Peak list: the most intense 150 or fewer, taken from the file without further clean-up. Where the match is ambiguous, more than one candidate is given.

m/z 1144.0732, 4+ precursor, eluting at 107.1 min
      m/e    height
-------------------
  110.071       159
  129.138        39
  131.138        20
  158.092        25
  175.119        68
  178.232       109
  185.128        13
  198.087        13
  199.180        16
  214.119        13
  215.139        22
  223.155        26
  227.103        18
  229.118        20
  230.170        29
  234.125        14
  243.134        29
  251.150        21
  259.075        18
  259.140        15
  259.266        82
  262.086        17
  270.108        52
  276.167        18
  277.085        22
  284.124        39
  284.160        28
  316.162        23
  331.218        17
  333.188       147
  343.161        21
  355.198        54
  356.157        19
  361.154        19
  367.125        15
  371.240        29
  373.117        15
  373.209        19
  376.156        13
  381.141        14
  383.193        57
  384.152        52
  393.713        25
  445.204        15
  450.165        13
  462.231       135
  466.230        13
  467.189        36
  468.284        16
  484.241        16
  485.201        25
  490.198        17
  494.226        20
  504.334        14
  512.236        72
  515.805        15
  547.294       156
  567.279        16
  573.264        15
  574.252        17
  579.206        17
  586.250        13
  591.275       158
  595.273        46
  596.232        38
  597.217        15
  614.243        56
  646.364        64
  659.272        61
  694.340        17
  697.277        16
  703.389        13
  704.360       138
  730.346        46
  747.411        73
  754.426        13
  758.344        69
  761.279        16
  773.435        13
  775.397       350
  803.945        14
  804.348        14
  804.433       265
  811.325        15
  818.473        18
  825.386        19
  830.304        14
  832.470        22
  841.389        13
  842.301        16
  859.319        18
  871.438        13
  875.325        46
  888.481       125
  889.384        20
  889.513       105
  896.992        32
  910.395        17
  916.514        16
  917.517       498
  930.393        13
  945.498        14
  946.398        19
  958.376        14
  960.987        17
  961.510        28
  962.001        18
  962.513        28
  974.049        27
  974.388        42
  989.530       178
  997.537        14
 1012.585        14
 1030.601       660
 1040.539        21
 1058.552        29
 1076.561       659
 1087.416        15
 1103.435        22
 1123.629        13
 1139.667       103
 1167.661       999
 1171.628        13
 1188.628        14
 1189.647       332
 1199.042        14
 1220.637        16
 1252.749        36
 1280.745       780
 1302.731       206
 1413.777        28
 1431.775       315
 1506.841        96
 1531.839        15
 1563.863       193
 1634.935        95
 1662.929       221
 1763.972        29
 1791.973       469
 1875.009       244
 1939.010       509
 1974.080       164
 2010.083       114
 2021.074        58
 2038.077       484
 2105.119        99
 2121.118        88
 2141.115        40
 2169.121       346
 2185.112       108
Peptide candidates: {"[TMT6plex]-TTDVTGIIHLPEGVEM[Oxidation]VMPGDNTEM[Oxidation]NVELISTIAIEEGTR": "more likely than not", "[TMT6plex]-TTDVTGIIHLPEGVEMVM[Oxidation]PGDNTEM[Oxidation]NVELISTIAIEEGTR": "less likely", "[TMT6plex]-TTDVTGIIHLPEGVEM[Oxidation]VM[Oxidation]PGDNTEMNVELISTIAIEEGTR": "less likely"}
The fragments leave the site open.
Source protein: Elongation factor Tu (tuf, P33166) | Position in protein: 337-376 | Species: Bacillus subtilis | Precursor neutral mass: 4572.264 Da
Labelled peaks, assuming the first:
| m/z | ion |
|---|---|
| 1167.661 | b9 |
| 1280.745 | b10 |
| 1030.601 | b8 |
| 1076.561 | y10 |
| 1939.010 | b16 |
| 917.517 | b7 |
| 2038.077 | b17 |
| 1791.973 | b15 |
| 775.397 | y7 |
| 2169.121 | b18 |
| 1189.647 | y11 |
| 1431.775 | y13 |
| 804.433 | b6 |
| 1875.009 | b16-CH4SO |
| 1662.929 | b14 |
| 1302.731 | y12 |
| 1563.863 | b13 |
| 989.530 | y9 |
| 1974.080 | b17-CH4SO |
| 110.071 | imm(H) |
| 591.275 | y5 |
| 547.294 | b3 |
| 333.188 | y3 |
| 704.360 | y6 |
| 462.231 | y4 |
| 888.481 | y8 |
| 2010.083 | a17 |
| 1139.667 | a9 |
| 2105.119 | b18-CH4SO |
| 1506.841 | b12 |
| 1634.935 | a14 |
| 747.411 | b5 |
| 512.236 | internal PEGVE |
| 175.119 | y1 |
| 646.364 | b4 |
| 659.272 | internal PEGVEM[Oxidation] |
| 383.193 | internal PEGV |
| 614.243 | internal PGDNTE |
| 384.152 | internal PGDN |
| 270.108 | internal PGD |
| 2141.115 | a18 |
| 129.138 | reporter ion |
| 284.124 | internal PEG |
| 1252.749 | a10 |
| 243.134 | internal EL |
| 1058.552 | y10-H2O |
| 1763.972 | a15 |
| 230.170 | tag ion |
| 223.155 | internal IH-CO |
| 485.201 | internal PGDNT |
| 158.092 | y1-NH3 |
| 316.162 | y3-NH3 |
| 215.139 | internal TI |
| 277.085 | internal EM[Oxidation] |
| 251.150 | internal IH |
| 343.161 | internal NVE |
| 229.118 | internal VE |
| 131.138 | reporter ion |
| 361.154 | internal M[Oxidation]NV |
| 373.209 | internal STIA |
| 227.103 | internal PE |
| 259.075 | internal EM[Oxidation]-H2O |
| 276.167 | y2 |
| 262.086 | internal M[Oxidation]N |
| 490.198 | internal EM[Oxidation]NV |
| 960.987 | y17++ |
| 331.218 | b1 |
| 574.252 | y5-NH3 |
| 573.264 | y5-H2O |
| 445.204 | y4-NH3 |
| 259.140 | y2-NH3 |
| 1012.585 | b8-H2O |
| 376.156 | internal VEM[Oxidation] |
| 214.119 | internal NV |
| 773.435 | b13-H2O++ |
| 1171.628 | y11-H2O |
| 185.128 | internal IA |

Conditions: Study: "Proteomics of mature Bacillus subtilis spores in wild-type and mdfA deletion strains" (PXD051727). The material is from Bacillus subtilis PY79. Digestion was done with trypsin. MS/MS acquired on Orbitrap Fusion.